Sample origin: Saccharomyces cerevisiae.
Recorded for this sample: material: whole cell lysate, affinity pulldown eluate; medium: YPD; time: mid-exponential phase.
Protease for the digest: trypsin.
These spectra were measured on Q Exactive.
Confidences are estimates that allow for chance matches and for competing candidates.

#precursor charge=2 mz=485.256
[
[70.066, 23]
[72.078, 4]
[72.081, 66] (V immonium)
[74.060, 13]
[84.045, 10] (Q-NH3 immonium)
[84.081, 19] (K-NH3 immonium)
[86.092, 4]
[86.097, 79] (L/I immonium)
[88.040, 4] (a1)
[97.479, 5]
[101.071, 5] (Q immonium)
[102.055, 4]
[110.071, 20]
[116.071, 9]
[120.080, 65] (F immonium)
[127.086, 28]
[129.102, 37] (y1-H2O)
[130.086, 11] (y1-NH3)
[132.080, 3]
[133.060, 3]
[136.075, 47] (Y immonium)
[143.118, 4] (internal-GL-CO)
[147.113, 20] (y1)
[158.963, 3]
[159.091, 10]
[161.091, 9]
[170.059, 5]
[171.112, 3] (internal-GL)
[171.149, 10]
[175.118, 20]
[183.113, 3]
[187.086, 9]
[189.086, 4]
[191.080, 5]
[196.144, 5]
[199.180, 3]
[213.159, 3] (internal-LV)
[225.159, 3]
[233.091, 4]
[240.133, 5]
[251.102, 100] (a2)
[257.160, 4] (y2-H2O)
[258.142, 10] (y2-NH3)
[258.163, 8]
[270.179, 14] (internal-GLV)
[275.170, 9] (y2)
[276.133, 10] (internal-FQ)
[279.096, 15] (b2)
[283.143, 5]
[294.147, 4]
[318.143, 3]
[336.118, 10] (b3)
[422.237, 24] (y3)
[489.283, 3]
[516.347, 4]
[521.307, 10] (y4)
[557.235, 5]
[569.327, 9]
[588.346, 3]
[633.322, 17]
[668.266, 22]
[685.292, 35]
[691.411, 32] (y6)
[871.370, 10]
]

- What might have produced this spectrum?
  DYGLVFQK
Conf.: almost certain, 99%

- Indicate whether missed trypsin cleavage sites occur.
  No missed cleavages.

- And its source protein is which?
  General transcription and DNA repair factor IIH subunit TFB2 (TFB2, Q02939), residues 255 to 262.

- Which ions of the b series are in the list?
  b2 and b3.